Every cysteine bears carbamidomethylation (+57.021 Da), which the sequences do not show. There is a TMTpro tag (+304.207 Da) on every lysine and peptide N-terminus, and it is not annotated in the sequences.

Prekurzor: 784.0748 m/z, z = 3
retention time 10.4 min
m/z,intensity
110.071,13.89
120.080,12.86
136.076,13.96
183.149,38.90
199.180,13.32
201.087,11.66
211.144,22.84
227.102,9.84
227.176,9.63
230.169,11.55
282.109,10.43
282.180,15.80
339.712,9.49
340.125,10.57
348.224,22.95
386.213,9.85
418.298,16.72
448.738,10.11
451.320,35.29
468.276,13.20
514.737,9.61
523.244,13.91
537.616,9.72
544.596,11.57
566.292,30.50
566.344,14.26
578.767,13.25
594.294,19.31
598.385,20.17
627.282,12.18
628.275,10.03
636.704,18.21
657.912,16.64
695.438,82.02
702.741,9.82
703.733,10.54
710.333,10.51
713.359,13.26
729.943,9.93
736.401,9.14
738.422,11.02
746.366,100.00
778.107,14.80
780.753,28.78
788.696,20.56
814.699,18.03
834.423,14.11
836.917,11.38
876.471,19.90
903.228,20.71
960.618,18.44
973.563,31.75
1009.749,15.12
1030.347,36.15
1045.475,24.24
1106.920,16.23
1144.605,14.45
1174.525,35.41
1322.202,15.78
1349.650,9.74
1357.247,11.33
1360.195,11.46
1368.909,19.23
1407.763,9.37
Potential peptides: {"YYDPSDEPIAEAPFK": "99%"}
Modifications: only the fixed ones
Chemical formula: C97[13C]14H162N18[15N]4O33
Precursor mass error: -0.0 ppm
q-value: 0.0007
Protein: Mitogen-activated protein kinase 1 (MAPK1, P28482)
Precursor neutral mass: 2349.203 Da
Peptide ends: one end was not made by the enzyme
Peak assignments: 451.32: y1; 598.39: y2; 695.44: y3; 348.22: y3++; 468.28: b1; 746.37: b3; 1045.48: b6; 1174.53: b7; 339.71: y3-NH3++; 282.18: internal PIA; 120.08: immonium F; 136.08: immonium Y

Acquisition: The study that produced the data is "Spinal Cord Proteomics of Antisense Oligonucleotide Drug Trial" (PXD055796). Sample origin: Homo sapiens. Experimental condition: run type: fraction series; material: spinal cord tissue; extract: high-pH reversed-phase peptide fraction; fraction: 62. enzyme=trypsin. The spectra come from Orbitrap Astral, and fragmentation was by HCD.